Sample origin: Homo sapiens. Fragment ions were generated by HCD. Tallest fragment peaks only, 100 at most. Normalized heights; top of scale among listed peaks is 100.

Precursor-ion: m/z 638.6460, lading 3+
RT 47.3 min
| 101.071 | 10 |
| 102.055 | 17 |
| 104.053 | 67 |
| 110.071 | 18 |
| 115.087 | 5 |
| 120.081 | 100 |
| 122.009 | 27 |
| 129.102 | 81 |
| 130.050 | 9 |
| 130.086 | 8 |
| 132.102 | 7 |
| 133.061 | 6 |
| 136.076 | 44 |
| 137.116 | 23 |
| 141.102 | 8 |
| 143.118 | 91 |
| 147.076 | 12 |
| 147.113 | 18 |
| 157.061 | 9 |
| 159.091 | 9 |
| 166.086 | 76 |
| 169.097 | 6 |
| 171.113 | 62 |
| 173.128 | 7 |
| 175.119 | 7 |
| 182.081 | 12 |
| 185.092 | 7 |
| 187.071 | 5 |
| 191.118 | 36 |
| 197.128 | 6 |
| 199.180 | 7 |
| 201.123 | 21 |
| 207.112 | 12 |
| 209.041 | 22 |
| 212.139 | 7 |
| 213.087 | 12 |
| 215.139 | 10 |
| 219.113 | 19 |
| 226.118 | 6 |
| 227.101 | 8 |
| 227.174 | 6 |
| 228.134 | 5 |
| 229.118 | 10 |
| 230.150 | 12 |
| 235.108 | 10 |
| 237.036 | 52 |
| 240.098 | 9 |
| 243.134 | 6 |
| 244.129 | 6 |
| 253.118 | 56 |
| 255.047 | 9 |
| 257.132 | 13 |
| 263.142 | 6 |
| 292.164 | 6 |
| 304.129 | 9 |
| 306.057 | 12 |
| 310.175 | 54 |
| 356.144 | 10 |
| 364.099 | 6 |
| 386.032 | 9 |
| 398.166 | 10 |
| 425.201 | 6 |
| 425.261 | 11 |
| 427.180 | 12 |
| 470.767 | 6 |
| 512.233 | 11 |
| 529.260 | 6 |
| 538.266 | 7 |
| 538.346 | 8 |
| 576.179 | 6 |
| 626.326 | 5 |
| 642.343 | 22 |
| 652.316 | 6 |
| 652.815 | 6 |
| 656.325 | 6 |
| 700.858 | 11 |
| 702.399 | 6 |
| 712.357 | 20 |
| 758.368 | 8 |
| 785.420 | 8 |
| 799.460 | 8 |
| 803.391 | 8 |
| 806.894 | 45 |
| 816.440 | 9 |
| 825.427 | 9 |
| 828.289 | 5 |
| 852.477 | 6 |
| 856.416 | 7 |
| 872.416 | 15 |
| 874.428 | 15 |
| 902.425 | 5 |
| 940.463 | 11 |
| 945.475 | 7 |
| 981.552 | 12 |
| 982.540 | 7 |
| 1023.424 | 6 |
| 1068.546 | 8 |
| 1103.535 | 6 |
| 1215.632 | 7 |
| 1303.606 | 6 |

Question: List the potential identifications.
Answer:
1) AVMPDGQFKDISLSDYK (very high)

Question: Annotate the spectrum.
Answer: {"y(1)": 147.11, "y(2)": 310.18, "y(3)": 425.20, "y(4)": 512.23, "y(6)": 712.36, "y(7)": 825.43, "y(8)": 940.46, "y(9)": 1068.55, "y(10)": 1215.63, "y(12)++": 700.86, "y(13)++": 758.37, "y(14)++": 806.89, "y(14)+++": 538.27, "y(15)++": 872.42, "b(2)": 171.11, "y(1)-H2O": 129.10, "y(1)-NH3": 130.09, "y(2)-H2O": 292.16, "y(2)-NH3++": 147.08, "a(2)": 143.12, "PDGQ internal": 398.17, "imm. Q": 101.07, "imm. M": 104.05, "imm. F": 120.08, "imm. Y": 136.08}